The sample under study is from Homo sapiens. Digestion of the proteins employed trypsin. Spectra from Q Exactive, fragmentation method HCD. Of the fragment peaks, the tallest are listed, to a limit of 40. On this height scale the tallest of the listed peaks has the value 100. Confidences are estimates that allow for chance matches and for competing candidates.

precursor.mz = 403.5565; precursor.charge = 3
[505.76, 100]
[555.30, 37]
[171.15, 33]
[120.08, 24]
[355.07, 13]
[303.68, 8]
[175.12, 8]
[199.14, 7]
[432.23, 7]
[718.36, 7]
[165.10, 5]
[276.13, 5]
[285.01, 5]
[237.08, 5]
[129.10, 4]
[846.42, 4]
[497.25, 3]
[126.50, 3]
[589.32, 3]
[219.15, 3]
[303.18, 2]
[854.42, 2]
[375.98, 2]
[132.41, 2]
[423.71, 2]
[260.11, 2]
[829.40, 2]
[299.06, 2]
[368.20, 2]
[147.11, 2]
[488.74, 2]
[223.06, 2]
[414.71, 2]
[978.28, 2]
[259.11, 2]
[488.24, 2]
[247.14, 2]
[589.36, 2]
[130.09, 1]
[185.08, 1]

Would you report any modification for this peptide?
No modification to report.

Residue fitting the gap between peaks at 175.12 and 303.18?
The peaks are 128.06 apart, matching glutamine (Q) with residue mass 128.06.

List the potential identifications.
VVFQEFRQR
Certainty: confident

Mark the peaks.
y1 (175.12), y2 (303.18), y4²⁺ (303.68), y5²⁺ (368.20), y6²⁺ (432.23), y7²⁺ (505.76), y8²⁺ (555.30), b2 (199.14), y4-NH3 (589.32), y5-NH3 (718.36), y6-NH3 (846.42), y6-NH3²⁺ (423.71), y7-NH3²⁺ (497.25), a2 (171.15), internal VF-CO (219.15), internal VF (247.14), internal FQ (276.13), F immonium (120.08)

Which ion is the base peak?
m/z 505.76 is y7²⁺: the last 7 residues (FQEFRQR), charge 2+.

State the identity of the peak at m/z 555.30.
For m/z 555.30, the assignment is y8²⁺: the last 8 residues (VFQEFRQR), charge 2+.